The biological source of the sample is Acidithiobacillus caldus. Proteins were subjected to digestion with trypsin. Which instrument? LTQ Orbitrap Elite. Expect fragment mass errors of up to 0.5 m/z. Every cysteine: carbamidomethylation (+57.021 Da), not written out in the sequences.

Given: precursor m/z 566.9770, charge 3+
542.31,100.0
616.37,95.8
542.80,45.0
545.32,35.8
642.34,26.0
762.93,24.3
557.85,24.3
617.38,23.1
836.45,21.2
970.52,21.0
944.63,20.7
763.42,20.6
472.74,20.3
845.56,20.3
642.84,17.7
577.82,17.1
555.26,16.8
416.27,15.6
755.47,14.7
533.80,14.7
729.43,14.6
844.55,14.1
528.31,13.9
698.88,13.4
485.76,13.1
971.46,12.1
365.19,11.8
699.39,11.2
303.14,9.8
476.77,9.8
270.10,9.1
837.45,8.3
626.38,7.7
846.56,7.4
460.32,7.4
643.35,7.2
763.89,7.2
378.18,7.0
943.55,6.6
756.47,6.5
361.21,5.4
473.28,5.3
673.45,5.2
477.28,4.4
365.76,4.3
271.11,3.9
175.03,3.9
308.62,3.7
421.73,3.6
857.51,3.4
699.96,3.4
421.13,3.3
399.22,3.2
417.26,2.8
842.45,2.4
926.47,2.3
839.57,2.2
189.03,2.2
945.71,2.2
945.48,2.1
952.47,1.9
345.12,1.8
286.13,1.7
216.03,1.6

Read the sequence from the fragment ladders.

For the precursor at m/z 566.9770 in charge state 3+, the neutral mass is 1697.909 Da.

Series: y; read from: C-terminus; start: water plus a proton (19.018):
y1 175.03: +156.01 = R
y2 303.14: +128.11 = K/Q
y3 416.27: +113.13 = L/I
y4 545.32: +129.05 = E
y5 616.37: +71.05 = A
y6 729.43: +113.06 = L/I
y7 857.51: +128.08 = K/Q
y8 944.63: +87.12 = S
Taking the last y ion from MH+ leaves 754.29 = residues not identified by this step

b series, reading in from the N-terminus, initial value a proton (1.007):
b2 270.10: +269.09 = a gap that fits L/I + R (order open)
b ion 626.38: +356.28 = residues not identified by this step
b ion 755.47: +129.09 = E
b ion 842.45: +86.98 = S
b ion 970.52: +128.07 = K/Q

So far the sequence reads (269.09 Da)(356.28 Da)ES(K/Q)LAEL(K/Q)R, with masses in place of the unread parts. Each L may be isoleucine.

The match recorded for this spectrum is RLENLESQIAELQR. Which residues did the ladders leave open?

- RL: calculated 269.185, observed 269.09
- ENL: calculated 356.170, observed 356.28
The peptide's calculated mass is 1697.906 Da.

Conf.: firm, 99%
Fragment matches:
b9++ 542.31
y5 616.37
y4 545.32
b13++ or y13-H2O++ 762.93
y5 isotope 617.38
b8 970.52
y8 944.63
y8++ 472.74
b10++ 577.82
y3 416.27
b6 755.47
y6 729.43
y4-NH3 or y9-H2O++ 528.31
b12++ 698.88
b8++ 485.76
b8 isotope 971.46
y6++ 365.19
y2 303.14
b8-H2O++ 476.77
b2 270.10
b5 626.38
b6 isotope 756.47
y1 175.03
b7++ 421.73
y7 857.51
y3 isotope 417.26
b7 842.45
y8 isotope 945.48
b8-H2O 952.47